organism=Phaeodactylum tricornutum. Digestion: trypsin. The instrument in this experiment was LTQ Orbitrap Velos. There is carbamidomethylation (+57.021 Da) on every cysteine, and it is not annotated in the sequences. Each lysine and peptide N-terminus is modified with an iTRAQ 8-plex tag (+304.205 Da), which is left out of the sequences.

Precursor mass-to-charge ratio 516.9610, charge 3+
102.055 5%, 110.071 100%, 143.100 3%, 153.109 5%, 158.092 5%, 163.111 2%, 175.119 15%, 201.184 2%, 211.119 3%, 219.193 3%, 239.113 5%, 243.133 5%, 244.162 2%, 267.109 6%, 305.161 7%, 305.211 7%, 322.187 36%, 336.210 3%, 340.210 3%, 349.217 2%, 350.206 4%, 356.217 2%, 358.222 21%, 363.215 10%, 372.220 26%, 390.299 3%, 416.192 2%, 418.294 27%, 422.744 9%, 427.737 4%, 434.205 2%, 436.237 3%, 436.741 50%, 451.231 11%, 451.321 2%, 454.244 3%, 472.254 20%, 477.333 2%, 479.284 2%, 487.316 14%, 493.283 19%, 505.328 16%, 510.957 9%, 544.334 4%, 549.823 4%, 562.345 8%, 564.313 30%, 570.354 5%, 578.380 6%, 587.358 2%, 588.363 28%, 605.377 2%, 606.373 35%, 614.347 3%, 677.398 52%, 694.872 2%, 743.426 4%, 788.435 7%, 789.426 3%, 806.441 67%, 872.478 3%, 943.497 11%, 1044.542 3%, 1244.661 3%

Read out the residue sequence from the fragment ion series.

The precursor m/z of 516.9610 at charge 3+ translates to a neutral mass of 1547.861 Da.

Series: y; read from: C-terminus; start: water plus a proton (19.018):
y1 175.119: +156.101 = R
y2 322.187: +147.068 = F
y3 451.231: +129.044 = E
y4 564.313: +113.082 = L/I
y5 677.398: +113.085 = L/I
y6 806.441: +129.043 = E
y7 943.497: +137.056 = H
y8 1044.542: +101.045 = T
Subtracting the last y ion from MH+: 504.33 = a mass that would fit L/I + S, or T + V, after taking off the terminal +304.21

Beginning at a proton (1.007), read the b ions from the N-terminus:
b1 418.294: +417.287 = L/I with the terminal +304.21
b2 505.328: +87.034 = S
b3 606.373: +101.045 = T
b4 743.426: +137.053 = H
b5 872.478: +129.052 = E

Peptide matched to the spectrum: LSTHELLEFR, computed mass 1547.861 Da. The steps do not tell L from I, so the letters chosen there are not shown by the ladders.

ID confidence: very high, 99%
Fragment annotation: 102.055 is immonium E | 110.071 is immonium H | 158.092 is y1-NH3 | 175.119 is y1 | 211.119 is internal TH-CO | 239.113 is internal TH | 243.133 is internal EL | 267.109 is internal HE | 305.161 is y2-NH3 | 305.211 is whole tag | 322.187 is y2 | 356.217 is internal ELL | 363.215 is b4-H2O²⁺ | 372.220 is b4²⁺ | 390.299 is a1 | 418.294 is b1 | 427.737 is b5-H2O²⁺ | 434.205 is y3-NH3 | 436.741 is b5²⁺ | 451.231 is y3 | 472.254 is y7²⁺ | 477.333 is a2 | 487.316 is b2-H2O | 493.283 is b6²⁺ | 505.328 is b2 | 510.957 is parent-H2O³⁺ | 549.823 is b7²⁺ | 564.313 is y4 | 578.380 is a3 | 588.363 is b3-H2O | 606.373 is b3 | 614.347 is b8²⁺ | 677.398 is y5 | 743.426 is b4 | 788.435 is y6-H2O | 806.441 is y6 | 872.478 is b5 | 943.497 is y7 | 1044.542 is y8